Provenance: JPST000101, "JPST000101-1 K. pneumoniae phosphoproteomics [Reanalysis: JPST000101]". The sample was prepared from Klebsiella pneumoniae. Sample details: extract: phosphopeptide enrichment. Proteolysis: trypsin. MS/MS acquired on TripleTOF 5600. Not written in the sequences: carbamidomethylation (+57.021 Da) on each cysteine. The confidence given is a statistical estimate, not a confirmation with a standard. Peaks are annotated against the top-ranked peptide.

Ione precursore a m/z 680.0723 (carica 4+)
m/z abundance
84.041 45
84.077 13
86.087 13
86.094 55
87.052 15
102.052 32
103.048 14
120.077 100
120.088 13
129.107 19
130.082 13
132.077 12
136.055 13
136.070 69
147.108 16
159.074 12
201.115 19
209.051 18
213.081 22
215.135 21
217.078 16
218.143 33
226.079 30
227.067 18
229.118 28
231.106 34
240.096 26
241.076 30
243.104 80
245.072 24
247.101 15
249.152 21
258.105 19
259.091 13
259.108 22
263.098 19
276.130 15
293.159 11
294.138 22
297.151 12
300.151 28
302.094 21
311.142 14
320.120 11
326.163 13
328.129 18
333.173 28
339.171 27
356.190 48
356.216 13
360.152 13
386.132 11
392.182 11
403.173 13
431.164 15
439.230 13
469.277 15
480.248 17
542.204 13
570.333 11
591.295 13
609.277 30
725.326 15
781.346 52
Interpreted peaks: 333.173 [y3 +DAK], 480.248 [y4 +F], 609.277 [y5 +E], 781.346 [y7 +GD], 356.190 [b3 +NQI], 469.277 [b4 +L], 570.333 [b5 +T], 226.079 [b2-NH3], 339.171 [b3-NH3], 392.182 [int. YLD], 86.094 [immonium L/I]
Putative peptide: NQILTEEQYLDALEEFGDEFDAK (0.90)
PTMs: none
Formula: C120H177N27O45
Calculated monoisotopic mass: 2716.2392 Da
Intensity explained: 22%
Bond coverage: 7 of 22
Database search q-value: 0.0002
Observed mass: 2716.260 Da